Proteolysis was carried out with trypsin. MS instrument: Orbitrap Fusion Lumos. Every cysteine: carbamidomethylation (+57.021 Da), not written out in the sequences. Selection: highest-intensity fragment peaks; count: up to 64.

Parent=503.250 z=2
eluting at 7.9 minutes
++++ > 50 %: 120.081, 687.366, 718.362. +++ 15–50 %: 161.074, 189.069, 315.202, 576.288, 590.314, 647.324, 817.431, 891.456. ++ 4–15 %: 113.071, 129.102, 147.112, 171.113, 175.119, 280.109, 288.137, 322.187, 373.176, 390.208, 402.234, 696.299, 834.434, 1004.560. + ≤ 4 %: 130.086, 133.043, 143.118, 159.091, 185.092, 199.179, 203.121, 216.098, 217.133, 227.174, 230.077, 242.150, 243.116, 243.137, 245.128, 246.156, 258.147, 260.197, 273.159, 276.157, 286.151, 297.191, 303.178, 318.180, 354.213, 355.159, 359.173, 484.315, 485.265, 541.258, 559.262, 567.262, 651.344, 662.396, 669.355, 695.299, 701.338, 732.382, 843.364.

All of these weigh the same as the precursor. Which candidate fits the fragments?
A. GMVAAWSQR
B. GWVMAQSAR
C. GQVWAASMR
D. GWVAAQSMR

Result: A, GMVAAWSQR.

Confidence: almost certain
Assigned peaks: W immonium at 159.091; a2 at 161.074; y1 at 175.119; b2 at 189.069; int. VAA at 242.150; y2-NH3 at 286.151; b3 at 288.137; y2 at 303.178; b4 at 359.173; y3 at 390.208; y4-NH3 at 559.262; y4 at 576.288; y5 at 647.324; y6-NH3 at 701.338; y6 at 718.362; y7 at 817.431